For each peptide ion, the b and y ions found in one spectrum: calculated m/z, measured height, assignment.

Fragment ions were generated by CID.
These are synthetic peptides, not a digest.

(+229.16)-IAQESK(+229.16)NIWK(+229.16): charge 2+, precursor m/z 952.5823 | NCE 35
343.254;210 [b(1)]
376.276;559 [y(1)]
414.291;190 [b(2)]
542.350;260 [b(3)]
558.345;50 [b(6)²⁺]
562.355;899 [y(2)]
573.874;80 [y(5)²⁺]
615.366;310 [b(7)²⁺]
617.390;320 [y(6)²⁺]
671.393;779 [b(4)]
671.908;240 [b(8)²⁺]
675.439;190 [y(3)]
681.911;90 [y(7)²⁺]
745.940;190 [y(8)²⁺]
758.425;120 [b(5)]
764.948;320 [b(9)²⁺]
781.459;999 [y(9)²⁺]
789.482;350 [y(4)]
1115.682;330 [b(6)]
1146.740;220 [y(5)]
1229.725;460 [b(7)]
1233.772;759 [y(6)]
1342.809;939 [b(8)]
1362.815;300 [y(7)]
1490.873;340 [y(8)]
1528.889;729 [b(9)]
1561.910;699 [y(9)]

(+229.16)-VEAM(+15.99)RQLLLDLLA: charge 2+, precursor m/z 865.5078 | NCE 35
329.239;20 [b(1)]
458.281;40 [b(2)]
529.318;30 [b(3)]
537.302;30 [b(7)²⁺]
593.844;70 [b(8)²⁺]
650.386;120 [b(9)²⁺]
676.354;769 [b(4)]
707.900;999 [b(10)²⁺]
764.442;490 [b(11)²⁺]
820.984;440 [b(12)²⁺]
832.455;40 [b(5)]
1054.662;10 [y(9)]
1073.598;20 [b(7)]
1186.682;30 [b(8)]
1272.734;20 [y(11)]
1299.766;20 [b(9)]
1401.777;20 [y(12)]
1414.793;10 [b(10)]

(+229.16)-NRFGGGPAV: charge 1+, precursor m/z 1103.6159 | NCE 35
343.198;30 [y(4)]
344.213;70 [b(1)]
457.241;10 [y(6)]
500.314;400 [b(2)]
604.309;10 [y(7)]
647.383;60 [b(3)]
704.404;100 [b(4)]
760.410;160 [y(8)]
761.426;300 [b(5)]
818.447;500 [b(6)]
915.500;100 [b(7)]
986.537;999 [b(8)]

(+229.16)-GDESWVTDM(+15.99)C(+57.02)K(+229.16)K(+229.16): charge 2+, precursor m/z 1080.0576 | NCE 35
376.276;80 [y(1)]
402.219;190 [b(2)]
531.261;130 [b(3)]
618.293;80 [b(4)]
628.841;20 [y(6)²⁺]
678.375;10 [y(7)²⁺]
733.534;70 [y(2)]
771.415;20 [y(8)²⁺]
804.373;210 [b(5)]
814.931;70 [y(9)²⁺]
879.452;210 [y(10)²⁺]
892.423;70 [b(11)²⁺]
893.564;90 [y(3)]
903.441;260 [b(6)]
936.965;20 [y(11)²⁺]
1004.489;140 [b(7)]
1040.600;509 [y(4)]
1119.516;999 [b(8)]
1155.627;60 [y(5)]
1256.674;140 [y(6)]
1266.551;20 [b(9)]
1355.743;60 [y(7)]
1426.582;10 [b(10)]
1541.822;30 [y(8)]
1628.854;60 [y(9)]
1757.897;60 [y(10)]
1783.839;40 [b(11)]

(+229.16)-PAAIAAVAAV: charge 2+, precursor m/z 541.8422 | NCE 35
189.123;182 [y(2)]
260.160;182 [y(3)]
327.223;91 [b(1)]
359.229;182 [y(4)]
398.260;272 [b(2)]
430.266;272 [y(5)]
469.297;999 [b(3)]
501.303;272 [y(6)]
582.381;182 [b(4)]
685.424;91 [y(8)]
724.456;363 [b(6)]
756.461;272 [y(9)]
823.524;636 [b(7)]
894.561;272 [b(8)]

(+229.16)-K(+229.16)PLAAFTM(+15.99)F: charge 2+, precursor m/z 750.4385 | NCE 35
313.122;70 [y(2)]
414.169;80 [y(3)]
434.805;130 [b(4)²⁺]
470.323;240 [b(5)²⁺]
543.857;629 [b(6)²⁺]
561.238;50 [y(4)]
587.428;539 [b(1)]
594.381;829 [b(7)²⁺]
632.275;100 [y(5)]
667.899;999 [b(8)²⁺]
684.481;60 [b(2)]
703.312;70 [y(6)]
797.565;100 [b(3)]
868.602;200 [b(4)]
913.449;230 [y(8)]
939.639;230 [b(5)]
1086.708;300 [b(6)]
1187.755;140 [b(7)]